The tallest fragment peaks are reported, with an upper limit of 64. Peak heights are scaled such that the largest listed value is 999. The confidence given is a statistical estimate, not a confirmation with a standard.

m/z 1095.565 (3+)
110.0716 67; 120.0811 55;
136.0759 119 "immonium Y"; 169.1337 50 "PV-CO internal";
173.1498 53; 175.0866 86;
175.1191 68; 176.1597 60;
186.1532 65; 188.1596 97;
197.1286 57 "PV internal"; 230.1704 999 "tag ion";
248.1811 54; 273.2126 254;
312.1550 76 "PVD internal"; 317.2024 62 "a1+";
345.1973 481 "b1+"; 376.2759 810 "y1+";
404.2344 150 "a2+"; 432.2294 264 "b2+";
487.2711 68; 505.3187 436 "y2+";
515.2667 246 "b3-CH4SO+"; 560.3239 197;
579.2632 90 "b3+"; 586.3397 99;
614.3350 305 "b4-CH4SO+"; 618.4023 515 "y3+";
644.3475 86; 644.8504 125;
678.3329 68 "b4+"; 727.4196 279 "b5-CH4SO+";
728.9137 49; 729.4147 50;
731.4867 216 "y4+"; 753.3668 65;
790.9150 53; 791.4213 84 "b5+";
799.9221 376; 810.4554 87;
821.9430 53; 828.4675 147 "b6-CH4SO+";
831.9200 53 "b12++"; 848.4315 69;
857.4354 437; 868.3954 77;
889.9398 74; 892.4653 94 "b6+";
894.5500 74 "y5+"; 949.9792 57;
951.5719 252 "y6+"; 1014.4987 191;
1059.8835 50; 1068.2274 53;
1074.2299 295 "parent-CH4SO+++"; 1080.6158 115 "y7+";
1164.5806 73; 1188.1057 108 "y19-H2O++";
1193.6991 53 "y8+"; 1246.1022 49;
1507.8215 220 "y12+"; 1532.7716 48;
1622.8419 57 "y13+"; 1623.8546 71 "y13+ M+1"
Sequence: (tmt)-DSM(ox)VLTW(ox)TRPVDDGGAEIEGYILEK(tmt) - 0.50; alternatively (tmt)-DSM(ox)VLTWTRP(ox)VDDGGAEIEGYILEK(tmt) - 0.20; alternatively something unlisted - 0.30
The peaks do not settle the modification site.
Measured neutral mass: 3283.673 Da

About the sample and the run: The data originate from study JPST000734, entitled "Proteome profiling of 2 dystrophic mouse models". Taxonomy: Mus musculus. Sample conditions: strain: C57BL/6 background; material: tibialis anterior muscle; health: mixed: healthy and Duchenne muscular dystrophy models; multiplexed genotypes: wild type, mdx, mdx52 (3 mice each); fraction: IEF fraction 15. Peptides were generated by digestion with trypsin. The fragmentation method was HCD, and the measurements were made on Q Exactive.